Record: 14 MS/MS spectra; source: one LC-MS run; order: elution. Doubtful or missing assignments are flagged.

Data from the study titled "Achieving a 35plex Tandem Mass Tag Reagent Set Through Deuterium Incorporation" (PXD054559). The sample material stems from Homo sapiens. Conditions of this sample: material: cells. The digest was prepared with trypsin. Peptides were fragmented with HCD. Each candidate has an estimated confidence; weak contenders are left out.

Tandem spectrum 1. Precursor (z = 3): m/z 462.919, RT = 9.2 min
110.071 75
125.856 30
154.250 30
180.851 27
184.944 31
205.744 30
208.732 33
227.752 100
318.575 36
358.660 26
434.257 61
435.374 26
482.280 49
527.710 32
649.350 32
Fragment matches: nothing assigned
Top hit: no reliable match
Observed mass: 1385.735 Da

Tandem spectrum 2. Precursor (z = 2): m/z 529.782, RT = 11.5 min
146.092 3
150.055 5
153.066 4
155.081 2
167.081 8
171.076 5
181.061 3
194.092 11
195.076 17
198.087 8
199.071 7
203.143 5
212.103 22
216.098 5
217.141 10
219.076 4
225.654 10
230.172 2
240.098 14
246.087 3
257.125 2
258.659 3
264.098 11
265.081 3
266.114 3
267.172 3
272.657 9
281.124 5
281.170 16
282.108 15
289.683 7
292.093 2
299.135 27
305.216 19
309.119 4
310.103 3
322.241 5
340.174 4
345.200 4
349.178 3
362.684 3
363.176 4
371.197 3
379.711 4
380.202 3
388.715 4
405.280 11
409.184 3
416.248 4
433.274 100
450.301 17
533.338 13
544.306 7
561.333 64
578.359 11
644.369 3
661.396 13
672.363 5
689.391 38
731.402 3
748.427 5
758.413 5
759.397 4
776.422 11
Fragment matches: nothing assigned
Top hit: no confident match
Observed mass: 1057.549 Da

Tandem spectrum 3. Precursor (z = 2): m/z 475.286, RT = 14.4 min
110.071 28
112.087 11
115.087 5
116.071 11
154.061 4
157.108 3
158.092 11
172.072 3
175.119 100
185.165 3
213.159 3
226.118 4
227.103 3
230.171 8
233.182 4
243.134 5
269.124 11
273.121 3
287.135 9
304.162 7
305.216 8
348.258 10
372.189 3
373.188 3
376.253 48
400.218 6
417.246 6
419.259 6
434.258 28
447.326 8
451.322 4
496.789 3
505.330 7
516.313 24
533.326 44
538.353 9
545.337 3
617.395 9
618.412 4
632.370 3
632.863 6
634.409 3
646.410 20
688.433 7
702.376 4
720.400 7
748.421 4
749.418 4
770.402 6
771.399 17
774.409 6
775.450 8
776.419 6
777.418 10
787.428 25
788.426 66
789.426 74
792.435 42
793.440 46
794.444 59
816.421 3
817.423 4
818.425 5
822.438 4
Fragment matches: nothing assigned
Top hit: not identified
Observed mass: 948.557 Da

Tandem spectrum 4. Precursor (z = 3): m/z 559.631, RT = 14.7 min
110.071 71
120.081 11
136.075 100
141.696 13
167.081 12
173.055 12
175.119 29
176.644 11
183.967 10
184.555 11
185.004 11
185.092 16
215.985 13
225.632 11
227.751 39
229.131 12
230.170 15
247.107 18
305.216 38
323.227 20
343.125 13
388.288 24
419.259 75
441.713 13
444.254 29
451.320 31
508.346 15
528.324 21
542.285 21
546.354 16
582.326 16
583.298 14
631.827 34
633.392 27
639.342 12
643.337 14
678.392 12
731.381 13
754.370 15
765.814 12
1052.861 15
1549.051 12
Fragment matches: nothing assigned
Top hit: unknown
Observed mass: 1675.871 Da

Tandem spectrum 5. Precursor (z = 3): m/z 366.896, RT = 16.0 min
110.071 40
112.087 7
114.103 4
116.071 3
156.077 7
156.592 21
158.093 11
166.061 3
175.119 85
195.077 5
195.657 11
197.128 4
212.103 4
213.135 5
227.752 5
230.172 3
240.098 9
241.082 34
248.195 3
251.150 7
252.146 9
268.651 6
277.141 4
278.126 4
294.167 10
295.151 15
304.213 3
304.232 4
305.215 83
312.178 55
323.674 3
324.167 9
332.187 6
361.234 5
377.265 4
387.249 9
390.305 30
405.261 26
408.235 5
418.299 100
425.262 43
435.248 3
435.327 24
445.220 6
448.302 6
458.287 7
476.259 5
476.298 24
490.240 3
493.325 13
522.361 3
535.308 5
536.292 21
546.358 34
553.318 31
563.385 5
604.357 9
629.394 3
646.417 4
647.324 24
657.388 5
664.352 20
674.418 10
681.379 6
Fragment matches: 175.119 -> y1 +R, 312.178 -> y2 +H, 156.592 -> y2²⁺, 425.262 -> y3 +L, 213.135 -> y3²⁺, 553.318 -> y5 +GA, 681.379 -> y6 +Q, 418.299 -> b1 +[+304.2071]-L, 546.358 -> b2 +Q, 674.418 -> b4 +GA, 158.093 -> y1-NH3, 294.167 -> y2-H2O, 295.151 -> y2-NH3, 408.235 -> y3-NH3, 536.292 -> y5-NH3, 268.651 -> y5-NH3²⁺, 664.352 -> y6-NH3, 657.388 -> b4-NH3, 390.305 -> a1, 646.417 -> a4, 251.150 -> internal LH, 110.071 -> immonium H, 112.087 -> immonium R-NH3, 305.215 -> whole tag
Top hit: [+304.2071]-LQGALHR (very low) or [+304.2071]-LQGAHLR (very low)
Two adjacent residues could be the other way round.
Observed mass: 1097.666 Da

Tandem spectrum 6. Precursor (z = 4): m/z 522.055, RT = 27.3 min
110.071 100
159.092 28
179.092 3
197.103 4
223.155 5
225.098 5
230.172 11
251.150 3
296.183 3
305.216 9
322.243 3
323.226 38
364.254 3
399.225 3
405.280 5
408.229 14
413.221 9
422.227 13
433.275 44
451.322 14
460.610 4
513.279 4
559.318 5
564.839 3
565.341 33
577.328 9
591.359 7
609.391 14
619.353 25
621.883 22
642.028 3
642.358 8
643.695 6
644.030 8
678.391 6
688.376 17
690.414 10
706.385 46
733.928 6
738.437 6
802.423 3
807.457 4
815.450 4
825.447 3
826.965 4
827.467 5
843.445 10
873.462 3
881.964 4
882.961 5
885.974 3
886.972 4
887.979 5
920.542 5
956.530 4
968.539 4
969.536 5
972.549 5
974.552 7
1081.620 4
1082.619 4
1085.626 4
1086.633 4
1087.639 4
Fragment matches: nothing assigned
Top hit: unidentified
Observed mass: 2084.191 Da

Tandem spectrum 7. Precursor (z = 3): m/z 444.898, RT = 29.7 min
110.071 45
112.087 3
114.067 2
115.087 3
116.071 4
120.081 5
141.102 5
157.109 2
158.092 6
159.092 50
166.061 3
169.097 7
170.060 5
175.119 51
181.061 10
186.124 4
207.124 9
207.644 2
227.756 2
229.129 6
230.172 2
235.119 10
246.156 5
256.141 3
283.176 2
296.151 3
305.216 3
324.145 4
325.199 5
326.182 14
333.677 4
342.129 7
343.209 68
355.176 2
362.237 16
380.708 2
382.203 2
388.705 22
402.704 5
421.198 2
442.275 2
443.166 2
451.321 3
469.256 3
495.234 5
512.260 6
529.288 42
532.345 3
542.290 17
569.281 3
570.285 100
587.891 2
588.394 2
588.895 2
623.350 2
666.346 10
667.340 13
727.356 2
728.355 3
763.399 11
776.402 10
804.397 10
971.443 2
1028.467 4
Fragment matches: nothing assigned
Top hit: unknown
Observed mass: 1331.672 Da

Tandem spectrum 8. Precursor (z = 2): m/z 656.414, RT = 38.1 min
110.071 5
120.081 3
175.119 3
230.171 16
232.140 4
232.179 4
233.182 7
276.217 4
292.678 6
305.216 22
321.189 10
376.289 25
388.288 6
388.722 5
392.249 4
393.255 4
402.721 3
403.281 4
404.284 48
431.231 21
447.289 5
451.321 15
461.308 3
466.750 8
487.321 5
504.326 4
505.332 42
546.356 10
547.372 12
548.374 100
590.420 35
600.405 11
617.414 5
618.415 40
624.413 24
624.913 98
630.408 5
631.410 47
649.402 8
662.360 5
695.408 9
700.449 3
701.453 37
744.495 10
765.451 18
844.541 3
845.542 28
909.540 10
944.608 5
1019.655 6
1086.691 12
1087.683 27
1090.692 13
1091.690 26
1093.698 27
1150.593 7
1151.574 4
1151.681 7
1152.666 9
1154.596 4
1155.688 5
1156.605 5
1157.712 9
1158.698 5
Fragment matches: nothing assigned
Top hit: unknown
Observed mass: 1310.813 Da

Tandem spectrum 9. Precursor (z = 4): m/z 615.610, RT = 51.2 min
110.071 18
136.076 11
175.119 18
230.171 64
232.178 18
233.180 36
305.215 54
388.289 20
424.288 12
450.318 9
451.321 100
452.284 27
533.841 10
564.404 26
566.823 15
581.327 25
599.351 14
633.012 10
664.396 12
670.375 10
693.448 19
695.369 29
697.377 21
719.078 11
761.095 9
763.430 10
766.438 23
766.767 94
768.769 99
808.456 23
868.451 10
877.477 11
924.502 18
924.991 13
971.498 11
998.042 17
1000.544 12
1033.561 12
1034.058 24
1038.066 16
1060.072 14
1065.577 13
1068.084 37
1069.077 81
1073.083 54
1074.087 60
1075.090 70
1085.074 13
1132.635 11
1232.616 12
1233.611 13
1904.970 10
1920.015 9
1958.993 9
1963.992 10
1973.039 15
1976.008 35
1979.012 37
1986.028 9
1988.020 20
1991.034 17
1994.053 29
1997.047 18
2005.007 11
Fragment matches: nothing assigned
Top hit: unassigned
Observed mass: 2458.411 Da

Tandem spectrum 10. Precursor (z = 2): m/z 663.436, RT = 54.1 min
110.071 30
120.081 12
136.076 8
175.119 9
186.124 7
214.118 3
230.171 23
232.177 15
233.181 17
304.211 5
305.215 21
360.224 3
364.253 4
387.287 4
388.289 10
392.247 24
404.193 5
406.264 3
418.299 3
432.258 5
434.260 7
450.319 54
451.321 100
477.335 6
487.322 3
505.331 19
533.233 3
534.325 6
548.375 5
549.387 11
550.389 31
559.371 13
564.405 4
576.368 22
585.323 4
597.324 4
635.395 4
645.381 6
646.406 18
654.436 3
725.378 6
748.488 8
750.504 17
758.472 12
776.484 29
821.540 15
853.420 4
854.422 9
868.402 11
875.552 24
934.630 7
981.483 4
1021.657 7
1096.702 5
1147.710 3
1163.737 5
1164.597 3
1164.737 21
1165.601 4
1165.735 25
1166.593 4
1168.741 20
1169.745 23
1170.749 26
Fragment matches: 451.321 -> y1 +K[+304.2071], 550.389 -> y2 +V, 750.504 -> y4 +SL, 821.540 -> y5 +A, 934.630 -> y6 +I, 392.247 -> b1 +[+304.2071]-S, 505.331 -> b2 +I, 576.368 -> b3 +A, 776.484 -> b5 +SL, 875.552 -> b6 +V, 487.322 -> b2-H2O, 758.472 -> b5-H2O, 364.253 -> a1, 477.335 -> a2, 548.375 -> a3, 748.488 -> a5, 654.436 -> prec-H2O²⁺, 305.215 -> whole tag
Top hit: [+304.2071]-SIASLVK[+304.2071] (moderate)
Observed mass: 1324.857 Da

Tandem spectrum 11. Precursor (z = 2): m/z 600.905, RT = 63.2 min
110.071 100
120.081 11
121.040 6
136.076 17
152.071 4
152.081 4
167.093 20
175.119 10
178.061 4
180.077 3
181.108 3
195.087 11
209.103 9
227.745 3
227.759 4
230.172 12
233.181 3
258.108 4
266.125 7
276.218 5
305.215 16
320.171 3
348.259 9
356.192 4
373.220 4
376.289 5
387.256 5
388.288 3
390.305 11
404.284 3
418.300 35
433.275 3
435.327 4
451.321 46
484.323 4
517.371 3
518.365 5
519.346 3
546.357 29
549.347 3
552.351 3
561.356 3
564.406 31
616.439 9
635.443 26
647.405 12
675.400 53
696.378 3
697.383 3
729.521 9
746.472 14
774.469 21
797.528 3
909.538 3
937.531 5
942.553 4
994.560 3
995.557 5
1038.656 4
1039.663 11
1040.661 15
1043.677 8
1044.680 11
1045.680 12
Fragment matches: 175.119 -> y1 +R, 373.220 -> y3 +PT, 797.528 -> y7, 404.284 -> b1 +[+304.2071]-V, 517.371 -> b2 +L, 616.439 -> b3 +V, 729.521 -> b4 +L, 356.192 -> y3-NH3, 376.289 -> a1, 305.215 -> whole tag
Top hit: [+304.2071]-VLVLVPTR (low)
Observed mass: 1199.795 Da

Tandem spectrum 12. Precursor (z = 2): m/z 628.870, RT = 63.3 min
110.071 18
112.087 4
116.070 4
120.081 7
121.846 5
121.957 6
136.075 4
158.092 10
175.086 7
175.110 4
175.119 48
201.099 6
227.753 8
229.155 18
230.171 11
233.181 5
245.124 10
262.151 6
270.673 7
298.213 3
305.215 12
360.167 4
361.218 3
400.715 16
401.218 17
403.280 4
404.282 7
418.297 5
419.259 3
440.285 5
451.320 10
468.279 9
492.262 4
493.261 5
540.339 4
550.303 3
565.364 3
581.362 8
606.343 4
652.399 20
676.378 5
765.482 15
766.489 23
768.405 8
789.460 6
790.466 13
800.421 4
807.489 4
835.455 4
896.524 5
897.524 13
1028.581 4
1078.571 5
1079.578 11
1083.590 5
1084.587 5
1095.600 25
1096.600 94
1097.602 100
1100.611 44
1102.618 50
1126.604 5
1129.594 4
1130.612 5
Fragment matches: 175.119 -> y1 +R, 262.151 -> y2 +S, 361.218 -> y3 +V, 492.262 -> y4 +M, 676.378 -> y6 +AL, 789.460 -> y7 +L, 468.279 -> b1 +[+304.2071]-Y, 581.362 -> b2 +L, 652.399 -> b3 +A, 765.482 -> b4 +L, 896.524 -> b5 +M, 158.092 -> y1-NH3, 245.124 -> y2-NH3, 440.285 -> a1, 112.087 -> immonium R-NH3, 136.075 -> immonium Y, 305.215 -> whole tag
Top hit: [+304.2071]-YLALMVSR (high)
PTMs: a TMTpro tag on the N-terminus
Calculated monoisotopic mass: 1255.7283 Da
Intensity explained: 22%
Observed mass: 1255.725 Da

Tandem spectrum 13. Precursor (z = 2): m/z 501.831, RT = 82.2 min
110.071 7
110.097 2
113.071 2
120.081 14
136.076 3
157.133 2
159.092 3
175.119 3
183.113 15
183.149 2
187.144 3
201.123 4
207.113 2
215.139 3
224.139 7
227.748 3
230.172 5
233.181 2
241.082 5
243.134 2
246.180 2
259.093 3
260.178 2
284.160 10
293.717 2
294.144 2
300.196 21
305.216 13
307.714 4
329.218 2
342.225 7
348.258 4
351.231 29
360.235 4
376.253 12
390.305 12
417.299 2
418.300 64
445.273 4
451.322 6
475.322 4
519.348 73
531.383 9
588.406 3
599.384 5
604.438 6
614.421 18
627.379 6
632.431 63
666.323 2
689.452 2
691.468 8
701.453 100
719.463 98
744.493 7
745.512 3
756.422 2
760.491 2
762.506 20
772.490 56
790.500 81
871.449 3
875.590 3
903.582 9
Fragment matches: nothing assigned
Top hit: no confident match
Observed mass: 1001.647 Da

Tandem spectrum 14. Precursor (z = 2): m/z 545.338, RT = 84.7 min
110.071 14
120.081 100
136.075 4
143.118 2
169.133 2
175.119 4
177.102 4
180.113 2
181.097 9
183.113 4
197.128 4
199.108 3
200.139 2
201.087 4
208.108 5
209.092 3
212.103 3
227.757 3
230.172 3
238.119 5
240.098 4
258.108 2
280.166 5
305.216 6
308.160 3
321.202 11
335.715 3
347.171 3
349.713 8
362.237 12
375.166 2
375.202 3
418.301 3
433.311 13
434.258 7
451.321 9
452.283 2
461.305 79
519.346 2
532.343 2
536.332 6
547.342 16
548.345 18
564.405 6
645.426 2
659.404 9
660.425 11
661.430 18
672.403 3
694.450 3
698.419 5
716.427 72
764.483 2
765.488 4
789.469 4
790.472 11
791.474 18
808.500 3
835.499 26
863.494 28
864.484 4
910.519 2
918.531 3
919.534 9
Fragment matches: nothing assigned
Top hit: not identified
Observed mass: 1088.661 Da